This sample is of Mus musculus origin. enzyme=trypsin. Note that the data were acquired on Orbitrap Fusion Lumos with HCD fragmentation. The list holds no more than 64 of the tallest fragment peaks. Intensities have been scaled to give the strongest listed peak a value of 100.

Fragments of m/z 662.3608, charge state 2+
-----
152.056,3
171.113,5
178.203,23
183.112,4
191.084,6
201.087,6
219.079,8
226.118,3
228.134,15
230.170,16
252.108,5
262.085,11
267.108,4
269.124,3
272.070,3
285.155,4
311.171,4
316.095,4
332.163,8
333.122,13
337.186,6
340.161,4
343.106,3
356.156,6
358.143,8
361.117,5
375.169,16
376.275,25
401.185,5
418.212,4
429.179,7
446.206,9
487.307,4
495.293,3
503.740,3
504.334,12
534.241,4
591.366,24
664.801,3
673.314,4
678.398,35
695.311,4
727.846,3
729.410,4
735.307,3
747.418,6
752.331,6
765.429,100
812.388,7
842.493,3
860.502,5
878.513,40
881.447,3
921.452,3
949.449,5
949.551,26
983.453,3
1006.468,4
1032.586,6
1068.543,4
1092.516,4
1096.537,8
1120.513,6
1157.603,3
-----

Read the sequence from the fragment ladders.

The precursor m/z of 662.3608 at charge 2+ translates to a neutral mass of 1322.707 Da.

y series, read from the C-terminus, starting from water plus a proton (19.018):
y1 376.275: +357.257 = K(+229.16)
y2 504.334: +128.059 = Q
y3 591.366: +87.032 = S
y4 678.398: +87.032 = S
y5 765.429: +87.031 = S
y6 878.513: +113.084 = L/I
y7 949.551: +71.038 = A
MH+ - last y ion: 374.16 = an unread stretch

The b series is read from the N-terminus and starts from a proton (1.007):
b2 228.134: +227.127 = a mass that would fit A + R, or L/I + N, or Q + V
b3 375.169: +147.035 = M(+15.99)
b4 446.206: +71.037 = A

Result: [227.127 Da]M[+15.9949]ALSSSQK[+229.1629], incomplete where a mass is shown. Any L could be I.

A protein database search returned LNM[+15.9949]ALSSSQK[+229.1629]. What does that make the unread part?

Gap 227.127 -> LN (227.127)
Total: 1322.707 Da calculated, 1322.707 Da from the precursor.

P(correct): 0.99
Matched peaks:
ion	m/z
internal M[+15.9949]A-CO	191.08
internal M[+15.9949]A	219.08
b2	228.13
tag ion	230.17
internal NM[+15.9949]	262.09
b3-CH4SO	311.17
internal M[+15.9949]AL	332.16
internal NM[+15.9949]A	333.12
b3-NH3	358.14
b3	375.17
y1	376.28
a4	418.21
b4-NH3	429.18
b4	446.21
y2-NH3	487.31
b5-CH4SO	495.29
y2	504.33
y3	591.37
y4	678.40
y5-H2O	747.42
y5	765.43
y6-H2O	860.50
y6	878.51
y7	949.55
y8-CH4SO	1032.59